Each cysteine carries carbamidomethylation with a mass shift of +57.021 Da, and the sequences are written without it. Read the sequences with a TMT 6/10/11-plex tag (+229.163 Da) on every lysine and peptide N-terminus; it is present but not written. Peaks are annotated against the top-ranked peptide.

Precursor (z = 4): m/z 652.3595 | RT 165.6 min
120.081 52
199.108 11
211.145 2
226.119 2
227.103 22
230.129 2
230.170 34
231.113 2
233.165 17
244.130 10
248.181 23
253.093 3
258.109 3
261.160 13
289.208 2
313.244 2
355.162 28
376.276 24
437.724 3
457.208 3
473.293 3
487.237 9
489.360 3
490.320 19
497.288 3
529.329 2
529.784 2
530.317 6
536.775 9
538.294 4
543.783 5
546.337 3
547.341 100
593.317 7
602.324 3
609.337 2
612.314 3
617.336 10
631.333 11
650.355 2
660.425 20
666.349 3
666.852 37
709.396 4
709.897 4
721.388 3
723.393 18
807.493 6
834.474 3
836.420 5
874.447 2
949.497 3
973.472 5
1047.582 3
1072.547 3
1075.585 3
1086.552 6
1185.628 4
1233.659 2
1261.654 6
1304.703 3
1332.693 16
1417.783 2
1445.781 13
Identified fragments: 376.276 [y1 +K], 547.341 [y3 +GN], 660.425 [y4 +L], 807.493 [y5 +F], 490.320 [b2 +FL], 1075.585 [b7], 538.294 [b7²⁺], 1261.654 [b8 +W], 631.333 [b8²⁺], 1332.693 [b9 +A], 666.852 [b9²⁺], 1445.781 [b10 +L], 723.393 [b10²⁺], 473.293 [y2-NH3], 529.329 [y3-H2O], 530.317 [y3-NH3], 1047.582 [a7], 1233.659 [a8], 1304.703 [a9], 1417.783 [a10], 199.108 [internal PE-CO], 211.145 [internal LP], 227.103 [internal PE], 233.165 [internal FL-CO], 253.093 [internal HD], 258.109 [internal EQ], 261.160 [internal FL], 355.162 [internal PEQ], 120.081 [Imm-F], 230.170 [tag ion]
Likeliest peptide: FLVHDSFWALPEQFLGNK
Confidence: very strong
Calculated monoisotopic mass: 2605.4099 Da | Precursor mass error: -0.4 ppm | Bonds covered: 9 of 17 | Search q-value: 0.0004 | Protein's organism: Homo sapiens

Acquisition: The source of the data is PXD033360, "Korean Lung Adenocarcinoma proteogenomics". The sample was prepared from Homo sapiens. Sample details: material: lung tissue; clinical group: never-smoker lung adenocarcinoma without EGFR or ALK alteration; extract: tryptic peptides, high-pH reversed-phase fraction, global proteome; fraction: 1. The proteins were cleaved with trypsin. Instrument: Q Exactive; fragmentation: HCD.